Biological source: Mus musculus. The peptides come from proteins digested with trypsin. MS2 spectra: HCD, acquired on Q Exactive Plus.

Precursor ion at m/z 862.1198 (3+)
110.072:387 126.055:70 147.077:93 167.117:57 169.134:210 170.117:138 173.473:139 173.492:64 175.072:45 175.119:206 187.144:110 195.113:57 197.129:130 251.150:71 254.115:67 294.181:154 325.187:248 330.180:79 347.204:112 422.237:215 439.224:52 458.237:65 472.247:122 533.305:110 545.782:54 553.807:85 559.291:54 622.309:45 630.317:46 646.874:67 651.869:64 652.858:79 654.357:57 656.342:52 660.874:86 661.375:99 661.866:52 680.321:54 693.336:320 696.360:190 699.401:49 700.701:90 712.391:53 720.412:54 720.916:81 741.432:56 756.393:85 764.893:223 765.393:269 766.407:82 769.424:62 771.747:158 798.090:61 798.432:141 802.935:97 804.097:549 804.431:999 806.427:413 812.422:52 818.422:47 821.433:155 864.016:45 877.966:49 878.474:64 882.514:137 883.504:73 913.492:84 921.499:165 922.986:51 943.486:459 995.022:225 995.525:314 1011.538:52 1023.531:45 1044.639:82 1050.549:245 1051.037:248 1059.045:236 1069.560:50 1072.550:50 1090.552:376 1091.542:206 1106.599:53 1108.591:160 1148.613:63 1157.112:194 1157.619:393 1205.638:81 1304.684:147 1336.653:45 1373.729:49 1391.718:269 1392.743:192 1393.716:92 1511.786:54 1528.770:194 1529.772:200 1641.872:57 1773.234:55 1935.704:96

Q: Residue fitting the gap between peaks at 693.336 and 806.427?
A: The separation is 113.091, consistent with leucine or isoleucine (L/I) at residue mass 113.084.

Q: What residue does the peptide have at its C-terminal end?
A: R = arginine.

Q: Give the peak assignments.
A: y20^3+i (804.431) | y20^3 (804.097) | b9 (943.486) | y7 (806.427) | y19^2+i (1157.619) | H immonium (110.072) | y9 (1090.552) | y6 (693.336) | y16^2+i (995.525) | y11 (1391.718) | y12^2+i (765.393) | int(PVQ) (325.187) | y17-NH3^2 (1050.549) | y17^2 (1059.045) | y16^2 (995.022) | y12^2 (764.893) | int(PV-CO) (169.134) | y1 (175.119) | y12+i (1529.772) | y12 (1528.770) | y19^2 (1157.112) | y11^2 (696.360) | y15^2 (921.499) | y18^2 (1108.591) | y19^3 (771.747) | b14^2 (821.433) | int(PPV) (294.181) | y10 (1304.684) | int(PV) (197.129) | y8^2 (472.247) | y3 (347.204) | y5 (533.305) | a2 (147.077) | b21^2 (1205.638) | y3-NH3 (330.180) | int(LH) (251.150) | b3-H2O (254.115) | y14^2+i (878.474) | y19-NH3^2 (1148.613) | b14 (1641.872) | int(PP-CO) (167.117) | int(PP) (195.113) | y9^2 (545.782) | int(PVQFS) (559.291) | int(PPVQFS) (656.342) | b14-H2O^2 (812.422) | y9-H2O (1072.550) | y14^2 (877.966) | b2 (175.072)

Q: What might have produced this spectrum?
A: SSPPVQFSLLHSK(+86.04)FHLC(+57.02)SVATR
Posterior probability: 0.90
Next best: none close